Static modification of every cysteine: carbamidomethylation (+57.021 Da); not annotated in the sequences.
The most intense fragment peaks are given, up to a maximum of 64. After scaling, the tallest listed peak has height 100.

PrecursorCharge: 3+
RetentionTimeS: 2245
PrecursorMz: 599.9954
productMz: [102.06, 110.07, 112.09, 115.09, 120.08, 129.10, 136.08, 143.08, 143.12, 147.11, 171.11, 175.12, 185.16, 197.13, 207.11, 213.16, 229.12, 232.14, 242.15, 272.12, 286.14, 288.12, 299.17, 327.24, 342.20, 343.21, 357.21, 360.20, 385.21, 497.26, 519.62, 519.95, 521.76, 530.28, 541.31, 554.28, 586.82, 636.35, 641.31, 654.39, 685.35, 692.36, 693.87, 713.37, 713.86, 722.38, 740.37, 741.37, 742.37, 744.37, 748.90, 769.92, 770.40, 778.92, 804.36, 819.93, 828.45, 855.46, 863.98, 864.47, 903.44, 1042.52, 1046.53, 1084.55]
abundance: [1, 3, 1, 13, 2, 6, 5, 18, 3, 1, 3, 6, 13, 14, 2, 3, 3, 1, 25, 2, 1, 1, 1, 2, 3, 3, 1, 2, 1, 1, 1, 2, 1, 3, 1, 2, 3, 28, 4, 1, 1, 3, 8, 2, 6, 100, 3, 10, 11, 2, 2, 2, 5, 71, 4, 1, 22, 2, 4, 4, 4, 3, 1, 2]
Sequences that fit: {"AAVIGDVIRVYSGHQGR": 0.99}
Error: -0.1 ppm
Share of listed intensity explained: 81%
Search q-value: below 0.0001
Protein match: Nucleolar RNA helicase 2 (DDX21, Q9NR30)
Residues: 424-440
Species: Homo sapiens
Precursor neutral mass: 1796.964 Da
Annotated peaks:
110.07,Imm-H
112.09,Imm-R-NH3
115.09,a2
136.08,Imm-Y
143.08,b2
143.12,AV-CO internal
171.11,AV internal
175.12,y1
185.16,VI-CO internal
213.16,VI internal
232.14,y2
242.15,b3
272.12,GDV internal
286.14,IGD internal
360.20,y3
385.21,VIGD internal
497.26,y4
519.62,y14+++
519.95,y14+++ M+1
521.76,y9-NH3++
530.28,y9++
554.28,y5
586.82,y10++
636.35,y11++
641.31,y6
685.35,y12-NH3++
693.87,y12++
713.37,y13-H2O++
713.86,y13-NH3++
722.38,y13++
769.92,y14-H2O++
770.40,y14-NH3++
778.92,y14++
819.93,y15-NH3++
828.45,y15++
855.46,y16-NH3++
863.98,y16++
903.44,y8
1042.52,y9-NH3

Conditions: The sample was obtained from Homo sapiens. Experimental condition: treatment: untreated. Enzymatic digestion was performed using trypsin. The fragmentation method was HCD, and the measurements were made on Orbitrap Exploris 240.